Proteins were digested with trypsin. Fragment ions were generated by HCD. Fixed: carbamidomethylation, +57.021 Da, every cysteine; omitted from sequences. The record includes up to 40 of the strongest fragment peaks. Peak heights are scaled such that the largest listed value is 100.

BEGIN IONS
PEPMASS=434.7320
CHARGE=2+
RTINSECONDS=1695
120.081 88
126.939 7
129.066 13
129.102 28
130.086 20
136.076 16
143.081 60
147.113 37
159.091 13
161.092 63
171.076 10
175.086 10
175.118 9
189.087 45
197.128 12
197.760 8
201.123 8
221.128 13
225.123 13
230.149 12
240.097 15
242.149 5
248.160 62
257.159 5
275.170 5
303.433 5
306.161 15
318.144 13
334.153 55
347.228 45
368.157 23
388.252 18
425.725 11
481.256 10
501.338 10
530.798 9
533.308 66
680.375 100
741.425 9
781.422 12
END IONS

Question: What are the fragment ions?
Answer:
120.081,immonium F
129.102,y1-18
130.086,y1-17
147.113,y1
159.091,immonium W
161.092,a2
171.076,b2-18
189.087,b2
201.123,internal-VT
230.149,y2-18
248.160,y2
306.161,internal-FW-28
318.144,b3-18
334.153,internal-FW
347.228,y3
425.725,p-18^2
533.308,y4
680.375,y5
781.422,y6

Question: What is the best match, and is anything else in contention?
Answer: {"STFWVTK": 0.99}